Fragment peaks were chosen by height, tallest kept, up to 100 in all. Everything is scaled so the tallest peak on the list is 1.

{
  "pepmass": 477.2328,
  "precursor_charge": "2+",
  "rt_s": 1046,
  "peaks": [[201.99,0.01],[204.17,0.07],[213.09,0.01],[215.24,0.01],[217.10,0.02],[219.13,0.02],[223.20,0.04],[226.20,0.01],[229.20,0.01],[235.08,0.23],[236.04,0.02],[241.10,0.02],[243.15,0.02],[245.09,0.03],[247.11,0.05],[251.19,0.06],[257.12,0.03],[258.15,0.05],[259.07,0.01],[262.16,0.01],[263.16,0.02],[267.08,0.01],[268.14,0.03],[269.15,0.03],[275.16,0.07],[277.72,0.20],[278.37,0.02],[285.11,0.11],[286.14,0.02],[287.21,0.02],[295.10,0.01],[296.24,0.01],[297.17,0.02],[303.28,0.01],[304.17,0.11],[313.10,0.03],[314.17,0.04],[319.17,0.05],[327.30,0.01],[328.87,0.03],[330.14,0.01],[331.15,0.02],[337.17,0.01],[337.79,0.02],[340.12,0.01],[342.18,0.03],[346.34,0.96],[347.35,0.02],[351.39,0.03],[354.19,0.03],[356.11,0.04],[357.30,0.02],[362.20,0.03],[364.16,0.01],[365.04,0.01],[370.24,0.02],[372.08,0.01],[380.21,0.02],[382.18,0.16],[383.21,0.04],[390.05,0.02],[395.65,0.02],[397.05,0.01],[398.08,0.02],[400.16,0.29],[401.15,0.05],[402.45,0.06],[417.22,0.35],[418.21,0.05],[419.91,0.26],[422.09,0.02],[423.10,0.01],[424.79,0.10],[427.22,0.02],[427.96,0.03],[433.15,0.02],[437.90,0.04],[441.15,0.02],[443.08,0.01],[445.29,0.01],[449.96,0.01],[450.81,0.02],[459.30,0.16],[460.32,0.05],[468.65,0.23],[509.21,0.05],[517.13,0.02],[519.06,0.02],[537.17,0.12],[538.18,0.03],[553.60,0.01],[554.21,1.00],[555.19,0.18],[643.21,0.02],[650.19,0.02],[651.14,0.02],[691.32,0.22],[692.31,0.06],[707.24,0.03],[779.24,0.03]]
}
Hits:
1. DFHHIER (99%)
Calculated mass: 952.4515 Da; Cleavages seen: 6 of 6; Protein: Benzil reductase ((S)-benzoin forming) (yueD, O32099); Protein's organism: Bacillus subtilis; Neutral mass: 952.451 Da
Peak annotations:
| m/z | ion |
|---|---|
| 235.08 | a2 |
| 245.09 | b2-18 |
| 277.72 | y4(2+) |
| 304.17 | y2 |
| 346.34 | y5(2+) |
| 382.18 | b3-18 |
| 383.21 | b3-18 M+1 |
| 400.16 | b3 |
| 401.15 | b3 M+1 |
| 417.22 | y3 |
| 418.21 | y3 M+1 |
| 419.91 | y6(2+) |
| 509.21 | a4 |
| 537.17 | b4 |
| 538.18 | b4 M+1 |
| 554.21 | y4 |
| 555.19 | y4 M+1 |
| 650.19 | b5 |
| 691.32 | y5 |
| 692.31 | y5 M+1 |
| 779.24 | b6 |

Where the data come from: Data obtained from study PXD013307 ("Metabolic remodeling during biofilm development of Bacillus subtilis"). The sample under study is from Bacillus subtilis subsp. subtilis NCIB 3610 = ATCC 6051 = DSM 10. Experimental condition: strain: NCIB 3610; material: pellicle biofilm cells; time: 32 h. Digestion: trypsin. Acquired with HCD fragmentation. Fragment m/z values are accurate only to about 0.5.